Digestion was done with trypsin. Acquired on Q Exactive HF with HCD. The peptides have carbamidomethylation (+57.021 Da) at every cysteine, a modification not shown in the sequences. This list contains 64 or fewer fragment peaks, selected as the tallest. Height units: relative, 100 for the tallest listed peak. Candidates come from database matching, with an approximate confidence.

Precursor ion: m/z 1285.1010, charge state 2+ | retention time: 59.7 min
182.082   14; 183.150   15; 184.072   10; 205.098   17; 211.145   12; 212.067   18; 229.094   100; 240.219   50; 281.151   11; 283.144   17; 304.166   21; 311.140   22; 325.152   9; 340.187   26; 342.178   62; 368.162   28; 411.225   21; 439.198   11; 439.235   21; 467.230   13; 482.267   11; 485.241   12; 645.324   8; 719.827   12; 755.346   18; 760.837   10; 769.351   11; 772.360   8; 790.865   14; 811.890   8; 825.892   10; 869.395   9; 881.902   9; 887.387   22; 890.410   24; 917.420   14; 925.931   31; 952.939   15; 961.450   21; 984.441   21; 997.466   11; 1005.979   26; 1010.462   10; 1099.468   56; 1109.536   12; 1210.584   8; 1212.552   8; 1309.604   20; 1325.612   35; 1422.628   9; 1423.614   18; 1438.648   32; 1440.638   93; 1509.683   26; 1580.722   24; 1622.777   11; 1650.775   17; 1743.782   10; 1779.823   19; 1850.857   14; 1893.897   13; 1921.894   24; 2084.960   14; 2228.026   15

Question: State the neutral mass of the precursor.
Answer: Applying (m/z − 1.00728) × 2 yields 2568.187 Da.

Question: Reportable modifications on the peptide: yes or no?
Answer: No, none to report.

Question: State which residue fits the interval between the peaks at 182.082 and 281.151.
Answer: A gap of 99.069 fits valine (V), residue mass 99.068.

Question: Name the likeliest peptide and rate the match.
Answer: NNLPDGENRVTDDPIEAAYFGVY
Probability correct: 99%

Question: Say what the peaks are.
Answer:
mz,ion
182.082,y1
183.150,int(LP-CO)
205.098,int(FG)
211.145,int(LP)
212.067,b2-NH3
229.094,b2
281.151,y2
283.144,int(YF-CO)
304.166,int(FGV)
311.140,int(YF)
325.152,b3-NH3
340.187,int(PIE)
342.178,b3
368.162,int(YFG)
411.225,int(PIEA)
439.198,int(AYFG)
439.235,b4
467.230,y4-H2O
485.241,y4
645.324,int(PIEAAY)
760.837,b14-NH3²⁺
769.351,b14²⁺
825.892,b15²⁺
881.902,b16-NH3²⁺
890.410,b16²⁺
917.420,b17-NH3²⁺
925.931,b17²⁺
952.939,b18-NH3²⁺
961.450,b18²⁺
1010.462,b9
1109.536,b10
1210.584,b11
1325.612,b12
1422.628,b13-H2O
1423.614,b13-NH3
1440.638,b13
1622.777,a15
1650.775,b15
1779.823,b16
1850.857,b17
1893.897,a18
1921.894,b18
2084.960,b19
2228.026,y20

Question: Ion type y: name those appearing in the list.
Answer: y1, y2, y4 and y20.